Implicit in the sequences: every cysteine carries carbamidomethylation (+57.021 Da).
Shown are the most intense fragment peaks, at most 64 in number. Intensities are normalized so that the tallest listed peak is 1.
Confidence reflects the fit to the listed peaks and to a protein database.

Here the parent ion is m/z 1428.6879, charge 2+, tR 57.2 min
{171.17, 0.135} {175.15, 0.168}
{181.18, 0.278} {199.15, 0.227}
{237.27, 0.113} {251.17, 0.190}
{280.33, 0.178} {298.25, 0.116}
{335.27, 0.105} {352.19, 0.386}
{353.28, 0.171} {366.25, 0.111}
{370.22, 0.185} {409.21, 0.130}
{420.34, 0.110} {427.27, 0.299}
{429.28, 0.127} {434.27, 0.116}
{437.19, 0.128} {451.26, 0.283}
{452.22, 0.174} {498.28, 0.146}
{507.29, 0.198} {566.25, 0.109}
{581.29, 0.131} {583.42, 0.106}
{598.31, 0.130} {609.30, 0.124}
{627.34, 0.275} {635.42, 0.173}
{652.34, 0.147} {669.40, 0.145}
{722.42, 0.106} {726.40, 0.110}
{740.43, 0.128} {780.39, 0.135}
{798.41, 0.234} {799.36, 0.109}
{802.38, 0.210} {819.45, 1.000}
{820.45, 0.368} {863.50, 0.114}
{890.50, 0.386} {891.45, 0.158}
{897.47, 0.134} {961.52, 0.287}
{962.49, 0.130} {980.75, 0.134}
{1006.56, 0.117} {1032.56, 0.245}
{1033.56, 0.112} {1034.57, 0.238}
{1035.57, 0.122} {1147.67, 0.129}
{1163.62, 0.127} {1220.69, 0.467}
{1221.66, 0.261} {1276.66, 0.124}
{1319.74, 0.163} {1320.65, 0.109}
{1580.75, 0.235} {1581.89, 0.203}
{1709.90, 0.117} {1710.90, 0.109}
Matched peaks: 819.45 [y9+], 1220.69 [y14+], 352.19 [b4-H2O+], 890.50 [y10+], 820.45 [y9+ iso1], 961.52 [y11+], 451.26 [b5-H2O+], 1221.66 [y14+ iso1], 1032.56 [y12+], 1034.57 [b10+], 1580.75 [y18+], 798.41 [b8+], 802.38 [y9-NH3+], 1581.89 [y18+ iso1], 507.29 [y5+], 251.17 [b3-H2O+], 370.22 [b4+], 635.42 [y7+], 175.15 [y1+], 1319.74 [y15+], 891.45 [y10+ iso1], 652.34 [b7-NH3+], 669.40 [b7+], 780.39 [b8-H2O+], 897.47 [b9+], 980.75 [y21++], 581.29 [b6-NH3+], 962.49 [y11+ iso1], 598.31 [b6+], 1147.67 [b11+], 1163.62 [y13+], 1276.66 [b12+], 1035.57 [b10+ iso1], 1709.90 [y19+], 1006.56 [a10+], 1033.56 [y12+ iso1], 420.34 [y4+], 1710.90 [y19+ iso1], 1320.65 [y15+ iso1], 799.36 [b8+ iso1], 722.42 [y8+]
Candidate peptides:
* GNPTVEAEVHLEGGFVGMAAAPSGASTGSR: 99%
Modifications: none
Chemical formula: C120H190N36O43S
Theoretical neutral mass: 2855.3508 Da
Share of listed intensity explained: 71%
Bond coverage: 20 of 29
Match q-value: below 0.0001
Protein match: Enolase (eno, P0A6Q1)
Residues: 17-46
Taxon: Escherichia coli
Precursor neutral mass: 2855.361 Da

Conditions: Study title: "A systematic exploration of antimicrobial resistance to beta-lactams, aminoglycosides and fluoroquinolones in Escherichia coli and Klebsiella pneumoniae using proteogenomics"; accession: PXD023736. The sample was taken from Escherichia coli. Protease: trypsin. The instrument was Orbitrap Fusion Lumos, and the fragmentation method was HCD. The fragment scans are low resolution (about ±0.5 m/z).